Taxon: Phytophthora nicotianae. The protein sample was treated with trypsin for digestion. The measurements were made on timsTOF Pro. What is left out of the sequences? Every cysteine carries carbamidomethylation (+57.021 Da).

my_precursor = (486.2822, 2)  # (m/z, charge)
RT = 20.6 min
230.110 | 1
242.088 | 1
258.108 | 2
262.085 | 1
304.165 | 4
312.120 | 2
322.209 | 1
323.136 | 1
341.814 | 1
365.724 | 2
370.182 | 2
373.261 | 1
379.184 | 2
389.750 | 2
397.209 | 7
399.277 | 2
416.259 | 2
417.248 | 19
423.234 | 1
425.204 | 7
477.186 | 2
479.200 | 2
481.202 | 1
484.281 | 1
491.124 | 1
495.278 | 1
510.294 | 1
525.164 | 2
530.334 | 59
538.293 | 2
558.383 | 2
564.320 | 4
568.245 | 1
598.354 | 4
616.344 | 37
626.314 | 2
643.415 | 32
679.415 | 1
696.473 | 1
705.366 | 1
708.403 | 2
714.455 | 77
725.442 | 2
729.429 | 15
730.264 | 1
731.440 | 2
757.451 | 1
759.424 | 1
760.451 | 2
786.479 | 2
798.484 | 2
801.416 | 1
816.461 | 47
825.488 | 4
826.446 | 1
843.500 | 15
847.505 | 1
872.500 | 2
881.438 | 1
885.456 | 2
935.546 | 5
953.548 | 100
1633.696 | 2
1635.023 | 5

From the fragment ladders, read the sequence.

For the precursor at m/z 486.2822 in charge state 2+, the neutral mass is 970.550 Da.

Here is the y series, read from the C-terminus and starting from water plus a proton (19.018):
y2 304.165: +285.147 = a gap consistent with E + R, or V + W
y3 417.248: +113.083 = L/I
y4 530.334: +113.086 = L/I
y5 643.415: +113.081 = L/I
y6 714.455: +71.040 = A
y7 843.500: +129.045 = E
From the final y ion to the whole peptide (MH+): 128.06 = Q

These singly charged ions give only part of the sequence: QEALLL[285.147]. Read L as L or I.

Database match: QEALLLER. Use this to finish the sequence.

285.147 Da is ER, whose residues add up to 285.144.
Its calculated mass is 970.545 Da, and the precursor gives 970.550.

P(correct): 0.99
Peaks accounted for:
- 304.165: y2
- 417.248: y3
- 530.334: y4
- 643.415: y5
- 322.209: y5^2
- 714.455: y6
- 843.500: y7
- 258.108: b2
- 825.488: y7-H2O
- 312.120: b3-NH3
- 425.204: b4-NH3
- 538.293: b5-NH3
- 230.110: a2